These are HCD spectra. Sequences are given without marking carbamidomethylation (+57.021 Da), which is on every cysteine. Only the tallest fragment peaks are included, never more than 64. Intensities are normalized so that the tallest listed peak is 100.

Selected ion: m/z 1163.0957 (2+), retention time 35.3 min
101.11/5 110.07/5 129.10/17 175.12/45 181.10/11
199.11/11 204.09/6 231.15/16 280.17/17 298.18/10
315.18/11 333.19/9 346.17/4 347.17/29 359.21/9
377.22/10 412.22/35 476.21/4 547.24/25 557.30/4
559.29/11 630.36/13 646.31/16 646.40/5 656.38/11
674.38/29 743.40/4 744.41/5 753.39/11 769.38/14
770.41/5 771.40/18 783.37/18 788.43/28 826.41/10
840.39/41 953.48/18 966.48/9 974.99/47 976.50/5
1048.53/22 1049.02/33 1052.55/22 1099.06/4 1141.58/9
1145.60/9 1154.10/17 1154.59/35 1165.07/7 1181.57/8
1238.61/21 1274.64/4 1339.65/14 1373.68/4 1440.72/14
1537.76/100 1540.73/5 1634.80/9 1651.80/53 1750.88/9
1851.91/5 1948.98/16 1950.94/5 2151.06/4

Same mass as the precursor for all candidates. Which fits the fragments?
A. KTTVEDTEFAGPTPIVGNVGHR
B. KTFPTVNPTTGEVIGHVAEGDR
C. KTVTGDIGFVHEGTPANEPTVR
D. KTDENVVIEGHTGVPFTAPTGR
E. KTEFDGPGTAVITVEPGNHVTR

B
Matching b and y ions: 4 for A, 28 for B, 6 for C, 6 for D and 5 for E.

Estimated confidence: near certain
Explained peaks:
m/z 175.12: y1
m/z 347.17: y3
m/z 476.21: y4
m/z 547.24: y5
m/z 646.31: y6
m/z 783.37: y7
m/z 840.39: y8
m/z 953.48: y9
m/z 1052.55: y10
m/z 1181.57: y11
m/z 1238.61: y12
m/z 1339.65: y13
m/z 1440.72: y14
m/z 1537.76: y15
m/z 769.38: y15 2+
m/z 1651.80: y16
m/z 826.41: y16 2+
m/z 1750.88: y17
m/z 1851.91: y18
m/z 1948.98: y19
m/z 974.99: y19 2+
m/z 1048.53: y20 2+
m/z 1099.06: y21 2+
m/z 377.22: b3
m/z 674.38: b6
m/z 788.43: b7
m/z 743.40: b14 2+
m/z 2151.06: b21
m/z 966.48: y19-NH3 2+
m/z 359.21: b3-H2O
m/z 557.30: b5-H2O
m/z 656.38: b6-H2O
m/z 770.41: b7-H2O
m/z 771.40: b7-NH3
m/z 101.11: a1
m/z 1154.10: prec-H2O 2+
m/z 1154.59: prec-NH3 2+
m/z 181.10: int(PT-H2O)
m/z 199.11: int(PT)
m/z 280.17: int(PTV-H2O)
m/z 298.18: int(PTV)
m/z 346.17: int(TFP)
m/z 412.22: int(PTVN)
m/z 110.07: H immonium